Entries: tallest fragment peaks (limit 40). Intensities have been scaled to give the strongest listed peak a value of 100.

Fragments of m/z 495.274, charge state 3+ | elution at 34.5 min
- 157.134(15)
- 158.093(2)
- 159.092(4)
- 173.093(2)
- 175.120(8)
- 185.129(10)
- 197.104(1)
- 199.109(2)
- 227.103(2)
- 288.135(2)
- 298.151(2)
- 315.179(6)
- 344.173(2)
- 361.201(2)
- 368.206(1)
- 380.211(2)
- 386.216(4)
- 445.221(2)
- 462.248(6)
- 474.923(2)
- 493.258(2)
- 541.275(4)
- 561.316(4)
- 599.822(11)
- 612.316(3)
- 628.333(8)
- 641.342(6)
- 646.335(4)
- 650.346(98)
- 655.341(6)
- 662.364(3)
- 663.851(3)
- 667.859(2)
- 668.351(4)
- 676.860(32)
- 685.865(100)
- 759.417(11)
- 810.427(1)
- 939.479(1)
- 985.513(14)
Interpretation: IATGRPEPTVTWR
Confidence in the match: 99%
Modifications: none
Elemental formula: C66H106N20O19
Monoisotopic mass: 1482.7943 Da
Backbone bonds with an ion: 10 of 12
Neutral mass: 1482.800 Da
Order taken from the database: G4-R5, P6-E7
What each peak is: 175.120 is y1 | 361.201 is y2 | 462.248 is y3 | 561.316 is y4 | 662.364 is y5 | 759.417 is y6 | 380.211 is y6^2+ | 985.513 is y8 | 493.258 is y8^2+ | 599.822 is y10^2+ | 650.346 is y11^2+ | 685.865 is y12^2+ | 185.129 is b2 | 158.093 is y1-17 | 344.173 is y2-17 | 445.221 is y3-17 | 641.342 is y11-18^2+ | 676.860 is y12-18^2+ | 157.134 is a2 | 173.093 is internal AT | 199.109 is internal PT | 227.103 is internal PE | 288.135 is internal TW | 315.179 is internal TGR | 386.216 is internal ATGR | 159.092 is imm(W)

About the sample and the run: Sample source (organism): Homo sapiens. Fragmentation was carried out by HCD.